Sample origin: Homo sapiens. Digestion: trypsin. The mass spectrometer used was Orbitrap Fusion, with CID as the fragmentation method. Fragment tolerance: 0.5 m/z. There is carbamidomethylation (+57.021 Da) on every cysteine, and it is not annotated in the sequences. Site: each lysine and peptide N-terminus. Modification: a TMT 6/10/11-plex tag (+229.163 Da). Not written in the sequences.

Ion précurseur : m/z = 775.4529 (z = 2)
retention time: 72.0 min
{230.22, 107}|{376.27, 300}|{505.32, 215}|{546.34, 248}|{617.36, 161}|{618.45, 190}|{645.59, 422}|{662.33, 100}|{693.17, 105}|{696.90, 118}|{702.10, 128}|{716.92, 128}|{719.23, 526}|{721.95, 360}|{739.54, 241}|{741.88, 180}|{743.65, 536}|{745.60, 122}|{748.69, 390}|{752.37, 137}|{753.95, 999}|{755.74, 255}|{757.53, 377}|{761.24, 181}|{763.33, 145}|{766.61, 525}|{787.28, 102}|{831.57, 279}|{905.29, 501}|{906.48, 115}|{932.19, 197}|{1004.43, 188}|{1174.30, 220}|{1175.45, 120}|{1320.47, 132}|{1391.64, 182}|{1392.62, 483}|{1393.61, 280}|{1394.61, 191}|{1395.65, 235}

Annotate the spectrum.
376.27: y1; 505.32: y2; 546.34: b3; 617.36: y8++ or a4; 618.45: y3; 645.59: b4; 719.23: y4; 766.61: prec-H2O++; 831.57: b5; 905.29: y5; 906.48: y5 isotope; 1004.43: y6

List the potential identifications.
STQVWTIEK
ID confidence: firm
Also possible: none